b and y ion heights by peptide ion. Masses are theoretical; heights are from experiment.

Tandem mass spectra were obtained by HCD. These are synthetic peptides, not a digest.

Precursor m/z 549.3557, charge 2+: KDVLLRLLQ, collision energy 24
147.076 (rel. 54) y1
244.129 (rel. 32) b2
260.160 (rel. 14) y2
343.198 (rel. 21) b3
373.245 (rel. 4) y3
419.779 (rel. 3) b7^2
456.282 (rel. 19) b4
476.321 (rel. 74) b8^2
529.346 (rel. 29) y4
569.366 (rel. 14) b5
642.430 (rel. 42) y5
725.467 (rel. 9) b6
755.514 (rel. 45) y6
838.551 (rel. 12) b7
854.582 (rel. 51) y7
951.635 (rel. 42) b8
969.609 (rel. 100) y8

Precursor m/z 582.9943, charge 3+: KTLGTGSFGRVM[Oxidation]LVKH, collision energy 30
156.077 (rel. 100) y1
230.150 (rel. 4) b2
251.155 (rel. 1) b5^2
284.172 (rel. 5) y2
343.234 (rel. 1) b3
551.813 (rel. 1) y9^2
595.329 (rel. 1) y10^2
623.840 (rel. 3) y11^2
626.329 (rel. 2) b12^2
674.364 (rel. 3) y12^2
682.871 (rel. 3) b13^2
702.874 (rel. 11) y13^2
732.406 (rel. 10) b14^2
742.428 (rel. 1) y6
759.417 (rel. 14) y14^2
792.425 (rel. 2) b8
796.453 (rel. 18) b15^2
809.940 (rel. 17) y15^2

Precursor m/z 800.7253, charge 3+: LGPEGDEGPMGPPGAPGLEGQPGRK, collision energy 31
147.113 (rel. 6) y1
171.113 (rel. 7) b2
268.166 (rel. 9) b3
321.688 (rel. 3) y6^2
386.209 (rel. 4) y7^2
397.208 (rel. 16) b4
442.751 (rel. 3) y8^2
454.230 (rel. 4) b5
457.288 (rel. 38) y4
471.262 (rel. 7) y9^2
519.788 (rel. 100) y10^2
555.307 (rel. 6) y11^2
569.257 (rel. 11) b6
632.344 (rel. 13) y13^2
642.368 (rel. 28) y6
680.870 (rel. 58) y14^2
709.381 (rel. 22) y15^2
755.321 (rel. 10) b8
771.411 (rel. 24) y7
823.428 (rel. 19) y17^2
851.938 (rel. 17) y18^2
884.495 (rel. 7) y8
916.460 (rel. 10) y19^2
941.516 (rel. 20) y9
983.414 (rel. 5) b10
1002.484 (rel. 14) y21^2
1038.569 (rel. 91) y10
1067.005 (rel. 5) y22^2
1109.606 (rel. 6) y11
1115.531 (rel. 6) y23^2
1144.042 (rel. 3) y24^2
1166.628 (rel. 8) y12
1263.680 (rel. 23) y13
1291.562 (rel. 4) b14
1360.733 (rel. 10) y14
1362.599 (rel. 8) b15
1417.755 (rel. 4) y15